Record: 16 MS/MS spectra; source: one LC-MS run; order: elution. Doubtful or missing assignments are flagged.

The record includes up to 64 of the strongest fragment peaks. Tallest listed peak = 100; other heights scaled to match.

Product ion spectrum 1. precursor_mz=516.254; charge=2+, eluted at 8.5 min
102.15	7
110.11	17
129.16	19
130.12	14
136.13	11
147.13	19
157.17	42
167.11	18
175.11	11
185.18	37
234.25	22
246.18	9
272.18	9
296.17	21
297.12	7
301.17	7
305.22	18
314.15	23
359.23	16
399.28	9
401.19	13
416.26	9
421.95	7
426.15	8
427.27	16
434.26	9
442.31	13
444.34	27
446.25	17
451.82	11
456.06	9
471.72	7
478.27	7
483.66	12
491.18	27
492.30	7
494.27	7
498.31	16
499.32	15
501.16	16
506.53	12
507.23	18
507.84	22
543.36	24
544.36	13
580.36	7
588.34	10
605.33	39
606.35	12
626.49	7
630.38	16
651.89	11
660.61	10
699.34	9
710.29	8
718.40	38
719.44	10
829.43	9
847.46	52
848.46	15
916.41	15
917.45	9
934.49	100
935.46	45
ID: PSELNGEASK
Estimated probability: 0.99
Elemental formula: C42H70N12O18
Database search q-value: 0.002
Measured neutral mass: 1030.493 Da
What each peak is: 129.16 is y(1)-H2O+; 147.13 is y(1)+; 157.17 is a(2)+; 167.11 is b(2)-H2O+; 185.18 is b(2)+; 234.25 is y(2)+; 246.18 is y(5)++; 296.17 is b(3)-H2O+; 305.22 is y(3)+; 314.15 is b(3)+; 399.28 is a(4)+; 416.26 is y(4)-H2O+; 427.27 is b(4)+; 434.26 is y(4)+; 491.18 is y(5)+; 492.30 is y(5)+ iso1; 507.23 is precursor-H2O++; 580.36 is b(6)-H2O+; 588.34 is y(6)-NH3+; 605.33 is y(6)+; 606.35 is y(6)+ iso1; 699.34 is a(7)+; 710.29 is b(7)-NH3+; 718.40 is y(7)+; 719.44 is y(7)+ iso1; 829.43 is y(8)-H2O+; 847.46 is y(8)+; 848.46 is y(8)+ iso1; 934.49 is y(9)+; 935.46 is y(9)+ iso1

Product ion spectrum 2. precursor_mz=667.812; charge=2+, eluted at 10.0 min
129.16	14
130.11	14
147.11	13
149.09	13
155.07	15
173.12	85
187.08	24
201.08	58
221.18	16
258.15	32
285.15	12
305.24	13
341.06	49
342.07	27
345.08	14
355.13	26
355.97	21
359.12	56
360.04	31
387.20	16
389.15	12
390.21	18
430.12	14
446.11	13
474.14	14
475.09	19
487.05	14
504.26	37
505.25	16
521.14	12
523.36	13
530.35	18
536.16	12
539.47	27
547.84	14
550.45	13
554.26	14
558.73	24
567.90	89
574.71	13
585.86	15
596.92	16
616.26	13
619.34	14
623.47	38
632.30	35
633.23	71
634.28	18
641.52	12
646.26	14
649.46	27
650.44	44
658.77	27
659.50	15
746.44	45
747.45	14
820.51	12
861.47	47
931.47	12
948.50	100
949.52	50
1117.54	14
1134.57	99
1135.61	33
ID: AEGESDLENSRK
Estimated probability: 0.99
Elemental formula: C52H87N17O24
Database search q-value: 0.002
Measured neutral mass: 1333.609 Da
What each peak is: 129.16 is y(1)-H2O+; 130.11 is y(1)-NH3+; 147.11 is y(1)+; 173.12 is a(2)+; 201.08 is b(2)+; 258.15 is b(3)+; 285.15 is y(2)-H2O+; 387.20 is b(4)+; 390.21 is y(3)+; 474.14 is b(5)+; 504.26 is y(4)+; 505.25 is y(4)+ iso1; 539.47 is y(9)++; 567.90 is y(10)++; 632.30 is y(11)++; 633.23 is y(5)+; 634.28 is y(5)+ iso1; 658.77 is precursor-H2O++; 746.44 is y(6)+; 747.45 is y(6)+ iso1; 861.47 is y(7)+; 931.47 is y(8)-NH3+; 948.50 is y(8)+; 949.52 is y(8)+ iso1; 1117.54 is y(10)-NH3+; 1134.57 is y(10)+; 1135.61 is y(10)+ iso1

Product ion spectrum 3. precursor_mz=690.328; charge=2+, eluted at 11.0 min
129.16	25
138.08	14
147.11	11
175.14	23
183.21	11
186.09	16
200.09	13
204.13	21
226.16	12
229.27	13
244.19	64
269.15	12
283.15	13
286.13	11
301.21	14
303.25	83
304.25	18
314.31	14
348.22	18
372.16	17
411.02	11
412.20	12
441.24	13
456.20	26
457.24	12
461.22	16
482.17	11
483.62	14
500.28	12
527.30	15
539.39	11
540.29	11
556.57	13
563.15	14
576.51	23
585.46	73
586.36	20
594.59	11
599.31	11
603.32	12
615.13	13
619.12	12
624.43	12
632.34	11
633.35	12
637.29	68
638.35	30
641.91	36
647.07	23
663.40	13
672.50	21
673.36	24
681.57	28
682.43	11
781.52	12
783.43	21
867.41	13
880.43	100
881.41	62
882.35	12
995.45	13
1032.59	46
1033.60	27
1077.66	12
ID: GAAGGADPPTQ(deam)PDPK
Estimated probability: 0.95
Elemental formula: C58H90N16O23
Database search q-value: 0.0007
Measured neutral mass: 1378.641 Da
What each peak is: 129.16 is b(2)+ or y(1)-H2O+; 147.11 is y(1)+; 200.09 is b(3)+; 226.16 is y(2)-H2O+; 229.27 is a(4)+; 244.19 is y(2)+; 286.13 is a(5)+; 314.31 is b(5)+; 456.20 is y(4)+; 482.17 is b(7)-H2O+; 500.28 is b(7)+; 585.46 is y(5)+; 586.36 is y(5)+ iso1; 681.57 is precursor-H2O++; 783.43 is y(7)+; 880.43 is y(8)+; 881.41 is y(8)+ iso1; 995.45 is y(9)+

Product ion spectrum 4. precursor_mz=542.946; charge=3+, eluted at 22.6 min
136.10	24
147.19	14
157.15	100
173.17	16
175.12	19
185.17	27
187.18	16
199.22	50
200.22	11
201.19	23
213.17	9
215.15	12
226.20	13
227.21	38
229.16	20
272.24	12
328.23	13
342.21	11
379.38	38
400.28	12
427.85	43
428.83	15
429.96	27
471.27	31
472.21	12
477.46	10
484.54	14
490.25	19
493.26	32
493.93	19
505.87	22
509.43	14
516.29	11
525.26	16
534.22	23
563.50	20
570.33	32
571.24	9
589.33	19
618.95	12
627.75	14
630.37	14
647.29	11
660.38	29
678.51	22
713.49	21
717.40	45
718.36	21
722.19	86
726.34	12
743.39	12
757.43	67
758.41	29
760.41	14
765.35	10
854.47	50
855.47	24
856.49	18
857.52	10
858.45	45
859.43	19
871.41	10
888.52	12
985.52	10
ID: AISTEDGVHFVAGAPR
Estimated probability: 0.99
Elemental formula: C71H111N21O23
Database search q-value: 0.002
Measured neutral mass: 1625.816 Da
What each peak is: 157.15 is a(2)+ or y(1)-H2O+; 175.12 is y(1)+; 185.17 is b(2)+; 272.24 is y(2)+ or b(3)+; 400.28 is y(4)+; 427.85 is y(8)++; 471.27 is y(5)+; 472.21 is y(5)+ iso1; 477.46 is y(9)++; 505.87 is y(10)++; 563.50 is y(11)++; 570.33 is y(6)+; 571.24 is y(6)+ iso1; 589.33 is a(6)+; 627.75 is y(12)++; 678.51 is y(13)++ or b(14)++; 717.40 is y(7)+; 718.36 is y(7)+ iso1; 722.19 is y(14)++; 854.47 is y(8)+; 855.47 is y(8)+ iso1

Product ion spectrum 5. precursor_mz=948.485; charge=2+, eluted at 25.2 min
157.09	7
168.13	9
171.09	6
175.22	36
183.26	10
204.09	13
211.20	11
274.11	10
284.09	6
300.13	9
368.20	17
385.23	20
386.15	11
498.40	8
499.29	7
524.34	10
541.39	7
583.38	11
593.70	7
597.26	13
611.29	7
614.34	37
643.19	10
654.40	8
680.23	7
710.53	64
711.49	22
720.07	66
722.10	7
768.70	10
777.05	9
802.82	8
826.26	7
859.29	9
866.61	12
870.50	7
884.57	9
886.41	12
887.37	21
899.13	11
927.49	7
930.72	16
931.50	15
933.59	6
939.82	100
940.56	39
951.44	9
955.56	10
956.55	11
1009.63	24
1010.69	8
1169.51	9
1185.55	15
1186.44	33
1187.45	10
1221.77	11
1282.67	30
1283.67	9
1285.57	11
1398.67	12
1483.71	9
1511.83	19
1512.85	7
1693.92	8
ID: RGGNNN(deam)GSEPSDVIIPLR
Estimated probability: 0.95
Elemental formula: C78H130N26O29
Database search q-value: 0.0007
Measured neutral mass: 1894.955 Da
What each peak is: 157.09 is y(1)-H2O+; 175.22 is y(1)+; 368.20 is b(4)-NH3+; 385.23 is b(4)+ or y(3)+; 498.40 is y(4)+; 499.29 is b(5)+; 597.26 is b(6)-NH3+; 611.29 is y(5)+; 614.34 is b(6)+; 654.40 is b(7)-NH3+; 710.53 is y(6)+; 711.49 is y(6)+ iso1; 887.37 is b(9)+; 939.82 is precursor-H2O++; 1009.63 is y(9)+; 1010.69 is y(9)+ iso1; 1169.51 is b(12)-NH3+; 1186.44 is b(12)+; 1187.45 is b(12)+ iso1; 1282.67 is y(12)+; 1283.67 is y(12)+ iso1; 1285.57 is b(13)+; 1398.67 is b(14)+; 1483.71 is a(15)+; 1511.83 is y(14)+; 1512.85 is y(14)+ iso1; 1693.92 is a(17)+

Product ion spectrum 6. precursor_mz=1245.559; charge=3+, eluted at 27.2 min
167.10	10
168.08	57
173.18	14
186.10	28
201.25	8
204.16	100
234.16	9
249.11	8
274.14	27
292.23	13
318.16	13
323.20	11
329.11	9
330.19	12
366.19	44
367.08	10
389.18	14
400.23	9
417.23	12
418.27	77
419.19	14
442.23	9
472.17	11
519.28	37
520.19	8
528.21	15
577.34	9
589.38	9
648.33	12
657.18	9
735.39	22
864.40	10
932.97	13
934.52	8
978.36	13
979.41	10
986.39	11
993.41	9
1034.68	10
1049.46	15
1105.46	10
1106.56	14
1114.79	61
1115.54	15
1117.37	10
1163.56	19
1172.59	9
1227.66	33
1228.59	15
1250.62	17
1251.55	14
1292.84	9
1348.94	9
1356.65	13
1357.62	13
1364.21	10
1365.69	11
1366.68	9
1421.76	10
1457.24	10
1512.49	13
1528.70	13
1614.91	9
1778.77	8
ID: VTFSATSQAQELQDPSQ(deam)HSYYDSGLEESETPSSK
Estimated probability: 0.50
Runners-up: VTFSATSQAQELQDPSQHSYYDSGLEESETPSSK with an M+1 precursor (confidence 0.30); VTFSATSQAQELQ(deam)DPSQHSYYDSGLEESETPSSK (confidence 0.10)
Measured neutral mass: 3733.655 Da
What each peak is for the leading candidate: 173.18 is a(2)+; 201.25 is b(2)+; 234.16 is y(2)+; 330.19 is b(3)-H2O+; 400.23 is y(4)-H2O+; 417.23 is b(4)-H2O+; 418.27 is y(4)+; 419.19 is y(4)+ iso1; 519.28 is y(5)+; 520.19 is y(5)+ iso1; 589.38 is b(6)-H2O+; 648.33 is y(6)+; 735.39 is y(7)+; 864.40 is y(8)+; 993.41 is y(9)+; 1106.56 is y(10)+; 1114.79 is y(20)++; 1163.56 is y(11)+; 1172.59 is y(21)++; 1227.66 is y(22)-H2O++; 1250.62 is y(12)+; 1251.55 is y(12)+ iso1; 1357.62 is y(24)++; 1365.69 is y(13)+; 1366.68 is y(13)+ iso1; 1421.76 is y(25)++; 1457.24 is y(26)++; 1528.70 is y(14)+; 1778.77 is y(16)+

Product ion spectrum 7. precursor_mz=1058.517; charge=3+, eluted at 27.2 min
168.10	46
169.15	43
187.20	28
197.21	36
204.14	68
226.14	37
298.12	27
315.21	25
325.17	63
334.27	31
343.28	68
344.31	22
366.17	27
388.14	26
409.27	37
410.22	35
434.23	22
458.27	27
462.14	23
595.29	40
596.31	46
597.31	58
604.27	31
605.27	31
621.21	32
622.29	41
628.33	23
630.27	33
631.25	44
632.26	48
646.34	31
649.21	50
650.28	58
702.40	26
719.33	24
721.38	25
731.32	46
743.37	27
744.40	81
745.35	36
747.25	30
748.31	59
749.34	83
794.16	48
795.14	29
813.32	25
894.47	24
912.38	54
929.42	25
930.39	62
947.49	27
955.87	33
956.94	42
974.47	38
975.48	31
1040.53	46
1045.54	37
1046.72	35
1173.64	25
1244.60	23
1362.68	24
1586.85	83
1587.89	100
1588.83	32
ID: SDSSEVSATTPSLPVQPQ(deam)STQASLQTSDPVK
Estimated probability: 0.30
Runners-up: SDSSEVSATTPSLPVQPQSTQ(deam)ASLQTSDPVK (confidence 0.25); SDSSEVSATTPSLPVQ(deam)PQSTQASLQTSDPVK (confidence 0.15); SDSSEVSATTPSLPVQPQSTQASLQTSDPVK with an M+1 precursor (confidence 0.15)
Measured neutral mass: 3172.529 Da
What each peak is for the leading candidate: 343.28 is y(3)+; 388.14 is y(7)++; 458.27 is y(4)+; 605.27 is b(6)+; 628.33 is y(6)-H2O+; 646.34 is y(6)+; 794.16 is b(16)++; 947.49 is b(10)-H2O+ or y(18)-H2O++; 956.94 is y(18)++; 974.47 is y(9)+; 1045.54 is y(10)+; 1173.64 is y(11)+; 1244.60 is b(13)-H2O+; 1586.85 is b(16)+; 1587.89 is y(15)+; 1588.83 is y(15)+ iso1

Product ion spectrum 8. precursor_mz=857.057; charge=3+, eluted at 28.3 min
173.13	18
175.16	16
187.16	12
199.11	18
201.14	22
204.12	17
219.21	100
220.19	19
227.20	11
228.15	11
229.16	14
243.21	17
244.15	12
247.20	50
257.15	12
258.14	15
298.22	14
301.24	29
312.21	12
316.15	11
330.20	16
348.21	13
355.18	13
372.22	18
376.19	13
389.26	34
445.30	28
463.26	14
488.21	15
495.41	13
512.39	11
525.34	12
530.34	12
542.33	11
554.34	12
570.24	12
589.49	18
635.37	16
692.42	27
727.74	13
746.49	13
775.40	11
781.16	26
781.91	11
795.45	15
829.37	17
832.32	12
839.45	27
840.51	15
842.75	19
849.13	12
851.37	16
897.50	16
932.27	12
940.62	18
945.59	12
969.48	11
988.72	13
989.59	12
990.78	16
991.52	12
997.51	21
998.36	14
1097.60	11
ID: FVESILSN(deam)NTTDDHCQEFVNQK
Estimated probability: 0.55
Runners-up: FVESILSNN(deam)TTDDHCQEFVNQK (confidence 0.20); FVESILSNNTTDDHCQ(deam)EFVNQK (confidence 0.10)
Measured neutral mass: 2568.149 Da
What each peak is for the leading candidate: 219.21 is a(2)+; 229.16 is b(2)-H2O+; 247.20 is b(2)+; 257.15 is y(2)-H2O+; 258.14 is y(2)-NH3+; 348.21 is a(3)+; 372.22 is y(3)-NH3+; 376.19 is b(3)+; 389.26 is y(3)+; 445.30 is b(4)-H2O+; 463.26 is b(4)+; 488.21 is y(4)+; 635.37 is y(5)+; 839.45 is b(15)++; 851.37 is precursor-H2O+++; 897.50 is y(15)++; 997.51 is y(17)++; 1097.60 is y(19)++

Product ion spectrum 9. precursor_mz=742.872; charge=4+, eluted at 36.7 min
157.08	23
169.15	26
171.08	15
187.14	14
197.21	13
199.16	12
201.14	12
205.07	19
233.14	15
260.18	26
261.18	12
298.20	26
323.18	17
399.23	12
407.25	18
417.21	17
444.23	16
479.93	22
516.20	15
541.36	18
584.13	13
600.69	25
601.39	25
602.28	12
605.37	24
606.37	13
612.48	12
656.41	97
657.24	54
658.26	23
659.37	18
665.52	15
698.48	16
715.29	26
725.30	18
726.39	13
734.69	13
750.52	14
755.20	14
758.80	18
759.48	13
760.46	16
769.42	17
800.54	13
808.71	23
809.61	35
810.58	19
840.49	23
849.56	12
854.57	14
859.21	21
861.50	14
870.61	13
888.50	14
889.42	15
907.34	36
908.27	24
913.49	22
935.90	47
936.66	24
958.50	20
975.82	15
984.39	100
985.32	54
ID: TMPAEGADDIPGPVTWEPRPEN(deam)SIFLK
Estimated probability: 0.50
Runners-up: TMPAEGADDIPGPVTWEPRPENSIFLK with an M+1 precursor (confidence 0.35)
Measured neutral mass: 2967.459 Da
What each peak is for the leading candidate: 205.07 is a(2)+; 233.14 is b(2)+; 260.18 is y(2)+; 407.25 is y(3)+; 755.20 is b(8)-H2O+; 809.61 is y(13)++; 859.21 is y(14)++; 888.50 is b(9)+; 907.34 is y(15)++; 935.90 is y(16)++; 984.39 is y(17)++

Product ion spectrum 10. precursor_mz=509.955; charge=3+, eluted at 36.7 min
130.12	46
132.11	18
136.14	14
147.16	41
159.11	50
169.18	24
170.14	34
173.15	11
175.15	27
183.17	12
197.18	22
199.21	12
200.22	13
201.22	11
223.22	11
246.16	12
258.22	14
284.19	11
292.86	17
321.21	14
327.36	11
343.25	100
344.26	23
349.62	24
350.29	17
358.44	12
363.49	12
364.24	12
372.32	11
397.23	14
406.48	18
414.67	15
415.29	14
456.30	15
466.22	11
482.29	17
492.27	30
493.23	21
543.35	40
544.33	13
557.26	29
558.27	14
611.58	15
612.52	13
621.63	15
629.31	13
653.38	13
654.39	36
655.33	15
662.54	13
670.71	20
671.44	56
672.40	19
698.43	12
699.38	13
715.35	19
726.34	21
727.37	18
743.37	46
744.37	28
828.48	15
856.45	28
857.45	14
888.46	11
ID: WVRDWLQSLPVK with an M+1 precursor
Estimated probability: 0.99
Elemental formula: C73H111N19O17
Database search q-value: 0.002
Measured neutral mass: 1526.843 Da (M+1 peak)
What each peak is: 130.12 is y(1)-NH3+; 147.16 is y(1)+; 159.11 is Imm-W; 246.16 is y(2)+; 343.25 is y(3)+; 372.32 is b(5)++; 456.30 is y(4)+; 543.35 is y(5)+; 544.33 is y(5)+ iso1; 557.26 is b(4)+; 558.27 is b(4)+ iso1; 621.63 is y(10)++; 671.44 is y(6)+; 672.40 is y(6)+ iso1; 715.35 is a(5)+; 726.34 is b(5)-NH3+; 743.37 is b(5)+; 744.37 is b(5)+ iso1; 856.45 is b(6)+; 857.45 is b(6)+ iso1

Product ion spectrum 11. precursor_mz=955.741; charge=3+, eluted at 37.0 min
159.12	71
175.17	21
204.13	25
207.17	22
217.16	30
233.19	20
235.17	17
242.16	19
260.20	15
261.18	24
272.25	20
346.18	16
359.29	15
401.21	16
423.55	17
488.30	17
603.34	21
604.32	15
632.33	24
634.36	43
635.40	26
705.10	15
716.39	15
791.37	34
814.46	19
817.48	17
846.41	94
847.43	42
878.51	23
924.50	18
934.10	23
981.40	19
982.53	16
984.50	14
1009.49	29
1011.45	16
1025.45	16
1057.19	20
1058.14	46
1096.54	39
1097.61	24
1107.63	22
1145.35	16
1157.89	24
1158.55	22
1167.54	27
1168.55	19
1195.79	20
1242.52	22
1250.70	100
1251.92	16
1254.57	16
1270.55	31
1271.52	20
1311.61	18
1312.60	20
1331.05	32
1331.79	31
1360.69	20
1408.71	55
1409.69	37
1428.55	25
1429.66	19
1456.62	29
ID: TRDGSDYEGWCWPGSASYPDFTNPR with an M+1 precursor
Estimated probability: 0.99
Elemental formula: C126H170N34O42S
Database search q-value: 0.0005
Measured neutral mass: 2864.201 Da (M+1 peak)
What each peak is: 159.12 is Imm-W; 175.17 is y(1)+; 272.25 is y(2)+; 632.33 is b(6)+; 634.36 is y(5)+; 705.10 is y(13)++; 846.41 is y(7)+; 847.43 is y(7)+ iso1; 924.50 is b(8)+; 981.40 is b(9)+; 1009.49 is y(8)+; 1096.54 is y(9)+; 1097.61 is y(9)+ iso1; 1167.54 is y(10)+ or b(10)+; 1242.52 is a(11)+; 1254.57 is y(11)+; 1270.55 is b(11)+; 1271.52 is b(11)+ iso1; 1311.61 is y(12)+; 1408.71 is y(13)+; 1409.69 is y(13)+ iso1; 1456.62 is b(12)+

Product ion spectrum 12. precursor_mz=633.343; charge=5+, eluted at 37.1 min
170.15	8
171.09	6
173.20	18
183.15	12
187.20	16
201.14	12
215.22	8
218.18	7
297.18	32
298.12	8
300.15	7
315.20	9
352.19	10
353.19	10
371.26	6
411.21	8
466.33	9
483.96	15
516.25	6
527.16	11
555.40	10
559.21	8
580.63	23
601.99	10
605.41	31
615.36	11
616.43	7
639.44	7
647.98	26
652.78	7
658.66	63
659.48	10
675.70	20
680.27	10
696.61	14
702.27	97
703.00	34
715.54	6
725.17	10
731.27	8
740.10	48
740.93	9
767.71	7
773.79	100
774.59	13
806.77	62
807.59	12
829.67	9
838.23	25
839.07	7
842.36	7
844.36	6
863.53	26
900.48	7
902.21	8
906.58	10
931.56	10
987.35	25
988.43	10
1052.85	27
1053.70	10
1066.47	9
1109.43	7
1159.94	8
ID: EANMEGIVTIMGLKPETRYSVRLAALNGK with an M+1 precursor
Estimated probability: 0.98
Elemental formula: C137H233N39O42S2
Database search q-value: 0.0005
Measured neutral mass: 3161.679 Da (M+1 peak)
What each peak is: 173.20 is a(2)+; 183.15 is b(2)-H2O+; 187.20 is y(2)-NH3+; 201.14 is b(2)+; 297.18 is b(3)-H2O+; 300.15 is y(3)-H2O+; 315.20 is b(3)+; 555.40 is y(6)-H2O+; 559.21 is y(15)+++; 601.99 is y(16)+++; 639.44 is y(17)+++; 658.66 is y(18)+++; 702.27 is y(19)+++; 725.17 is y(13)++; 740.10 is y(20)+++; 773.79 is y(21)+++; 806.77 is y(22)+++; 838.23 is y(15)++; 842.36 is y(8)+; 844.36 is b(8)+; 902.21 is y(16)++; 987.35 is y(18)++; 1052.85 is y(19)++; 1109.43 is y(20)++; 1159.94 is y(21)++

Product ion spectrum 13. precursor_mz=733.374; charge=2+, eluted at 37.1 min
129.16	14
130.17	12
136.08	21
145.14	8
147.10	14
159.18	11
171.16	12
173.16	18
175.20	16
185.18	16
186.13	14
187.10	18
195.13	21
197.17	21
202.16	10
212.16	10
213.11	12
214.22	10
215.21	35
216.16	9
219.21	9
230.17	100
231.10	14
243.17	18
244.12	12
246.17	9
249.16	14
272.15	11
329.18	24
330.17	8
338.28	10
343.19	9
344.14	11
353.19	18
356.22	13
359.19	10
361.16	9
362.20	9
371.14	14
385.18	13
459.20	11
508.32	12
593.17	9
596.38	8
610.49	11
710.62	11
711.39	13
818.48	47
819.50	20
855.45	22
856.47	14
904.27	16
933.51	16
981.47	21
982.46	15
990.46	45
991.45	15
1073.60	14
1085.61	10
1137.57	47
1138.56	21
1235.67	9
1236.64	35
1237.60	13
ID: TQVFGN(deam)GGPVFWR
Estimated probability: 0.90
Elemental formula: C69H96N18O18
Measured neutral mass: 1464.733 Da
What each peak is: 159.18 is Imm-W; 175.20 is y(1)+; 202.16 is a(2)+; 212.16 is b(2)-H2O+; 213.11 is b(2)-NH3+; 230.17 is b(2)+; 329.18 is b(3)+; 343.19 is y(2)-H2O+; 361.16 is y(2)+; 459.20 is b(4)-NH3+; 508.32 is y(3)+; 818.48 is y(7)+; 819.50 is y(7)+ iso1; 933.51 is y(8)+; 990.46 is y(9)+; 991.45 is y(9)+ iso1; 1137.57 is y(10)+; 1138.56 is y(10)+ iso1; 1236.64 is y(11)+; 1237.60 is y(11)+ iso1

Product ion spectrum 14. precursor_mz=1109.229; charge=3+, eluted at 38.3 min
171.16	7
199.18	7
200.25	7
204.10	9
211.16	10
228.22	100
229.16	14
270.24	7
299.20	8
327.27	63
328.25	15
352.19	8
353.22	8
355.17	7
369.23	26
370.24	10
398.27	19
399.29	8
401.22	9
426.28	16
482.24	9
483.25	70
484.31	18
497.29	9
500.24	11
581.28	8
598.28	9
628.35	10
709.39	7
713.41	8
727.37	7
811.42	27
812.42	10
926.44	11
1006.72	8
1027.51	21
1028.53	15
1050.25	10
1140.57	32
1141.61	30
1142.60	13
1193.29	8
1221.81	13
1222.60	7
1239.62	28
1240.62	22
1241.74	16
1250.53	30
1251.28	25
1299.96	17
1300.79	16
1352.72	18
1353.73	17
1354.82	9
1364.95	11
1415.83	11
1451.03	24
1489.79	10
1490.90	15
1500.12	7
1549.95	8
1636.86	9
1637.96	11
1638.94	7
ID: VQVVATEVGGSSLSSTADFHLVLTDVN(deam)DNPPR
Estimated probability: 0.35
Runners-up: VQVVATEVGGSSLSSTADFHLVLTDVNDNPPR with an M+1 precursor (confidence 0.20); VQVVATEVGGSSLSSTADFHLVLTDVNDN(deam)PPR (confidence 0.15)
Measured neutral mass: 3324.665 Da
What each peak is for the leading candidate: 211.16 is b(2)-NH3+; 228.22 is b(2)+; 299.20 is a(3)+; 327.27 is b(3)+; 352.19 is y(3)-NH3+; 369.23 is y(3)+; 398.27 is a(4)+; 426.28 is b(4)+; 483.25 is y(4)+; 484.31 is y(4)+ iso1; 497.29 is b(5)+; 581.28 is y(5)-NH3+ or b(6)-NH3+; 598.28 is y(5)+; 709.39 is b(7)-H2O+; 713.41 is y(6)+; 727.37 is b(7)+; 812.42 is y(7)+; 1006.72 is y(18)++; 1027.51 is b(11)+; 1028.53 is y(9)+; 1050.25 is y(19)++; 1140.57 is b(23)-H2O++; 1141.61 is y(10)+; 1142.60 is y(10)+ iso1; 1240.62 is y(11)+; 1241.74 is y(11)+ iso1; 1250.53 is y(24)++; 1353.73 is y(12)+; 1354.82 is y(12)+ iso1; 1364.95 is b(27)++ or y(26)++; 1451.03 is y(28)++; 1490.90 is y(13)+; 1500.12 is y(29)++; 1549.95 is y(30)++; 1637.96 is y(14)+; 1638.94 is y(14)+ iso1

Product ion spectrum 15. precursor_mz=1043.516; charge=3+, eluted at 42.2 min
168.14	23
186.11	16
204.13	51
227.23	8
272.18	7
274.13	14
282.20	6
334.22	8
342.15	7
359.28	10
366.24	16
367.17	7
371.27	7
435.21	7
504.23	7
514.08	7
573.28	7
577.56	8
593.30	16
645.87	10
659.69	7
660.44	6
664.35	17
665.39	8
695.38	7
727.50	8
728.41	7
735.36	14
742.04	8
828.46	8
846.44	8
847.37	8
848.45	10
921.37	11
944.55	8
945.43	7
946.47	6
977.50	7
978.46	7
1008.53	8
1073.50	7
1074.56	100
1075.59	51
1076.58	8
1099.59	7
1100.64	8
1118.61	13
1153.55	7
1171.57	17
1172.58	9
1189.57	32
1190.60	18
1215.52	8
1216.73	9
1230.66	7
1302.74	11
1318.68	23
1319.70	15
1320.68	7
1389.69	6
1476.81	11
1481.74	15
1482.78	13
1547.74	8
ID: VTVVEQGHASYFYVASSLDPELAASFSPR with an M+1 precursor
Estimated probability: 0.99
Elemental formula: C142H211N35O45
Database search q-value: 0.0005
Measured neutral mass: 3127.526 Da (M+1 peak)
What each peak is: 282.20 is b(3)-H2O+; 342.15 is y(3)-NH3+; 359.28 is y(3)+; 371.27 is a(4)+; 593.30 is y(5)+; 664.35 is y(6)+; 665.39 is y(6)+ iso1; 735.36 is y(7)+; 848.45 is y(8)+; 921.37 is b(9)+; 977.50 is y(9)+; 1008.53 is b(10)+; 1074.56 is y(10)+; 1075.59 is y(10)+ iso1; 1153.55 is b(11)-H2O+; 1171.57 is b(11)+; 1189.57 is y(11)+; 1190.60 is y(11)+ iso1; 1302.74 is y(12)+; 1318.68 is b(12)+; 1319.70 is b(12)+ iso1; 1389.69 is y(13)+; 1476.81 is y(14)+; 1481.74 is b(13)+; 1482.78 is b(13)+ iso1; 1547.74 is y(15)+

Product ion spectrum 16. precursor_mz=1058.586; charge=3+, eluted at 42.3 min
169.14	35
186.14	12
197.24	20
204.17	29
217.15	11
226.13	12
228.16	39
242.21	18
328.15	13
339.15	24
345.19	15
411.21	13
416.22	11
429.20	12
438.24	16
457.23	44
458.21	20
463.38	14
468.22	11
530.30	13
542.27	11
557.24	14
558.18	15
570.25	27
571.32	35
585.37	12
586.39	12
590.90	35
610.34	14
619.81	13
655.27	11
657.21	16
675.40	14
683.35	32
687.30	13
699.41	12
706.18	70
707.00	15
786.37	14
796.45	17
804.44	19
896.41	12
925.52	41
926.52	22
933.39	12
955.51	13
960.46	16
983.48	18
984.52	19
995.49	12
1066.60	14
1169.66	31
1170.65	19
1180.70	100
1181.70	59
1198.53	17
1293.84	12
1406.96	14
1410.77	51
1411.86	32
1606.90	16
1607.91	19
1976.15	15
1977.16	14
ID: INVSEDCPQLVPTEEILIPVGEVKPITLK
Estimated probability: 0.90
Elemental formula: C143H241N33O45S
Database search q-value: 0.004
Measured neutral mass: 3172.736 Da
What each peak is: 228.16 is b(2)+; 242.21 is y(2)-H2O+; 457.23 is y(4)-NH3+; 542.27 is y(10)++; 571.32 is y(5)+; 590.90 is y(11)++; 699.41 is y(6)+; 984.52 is y(9)+; 1066.60 is y(10)-NH3+; 1180.70 is y(11)+; 1181.70 is y(11)+ iso1; 1198.53 is b(11)+; 1293.84 is y(12)+; 1406.96 is y(13)+; 1976.15 is y(18)+; 1977.16 is y(18)+ iso1

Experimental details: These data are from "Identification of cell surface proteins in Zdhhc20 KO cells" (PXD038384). The sample originates from Mus musculus. ZDHHC20, a palmitoyl transferase found in an shRNA screen to promote the metastatic outgrowth of pancreatic cancer cells, was knocked out by CRISPR/Cas9 in mouse pancreatic cancer cells. The cell surface proteome of the knockout cells was compared with that of the parental cells. Sample conditions: material: pancreatic cancer cells; genotype: wild type (parental); extract: cell surface biotinylation enrichment. Peptides were generated by digestion with trypsin. The mass spectrometer used was Orbitrap Fusion Lumos, with HCD as the fragmentation method. Fragments were measured at unit resolution, so match them within 0.5 m/z.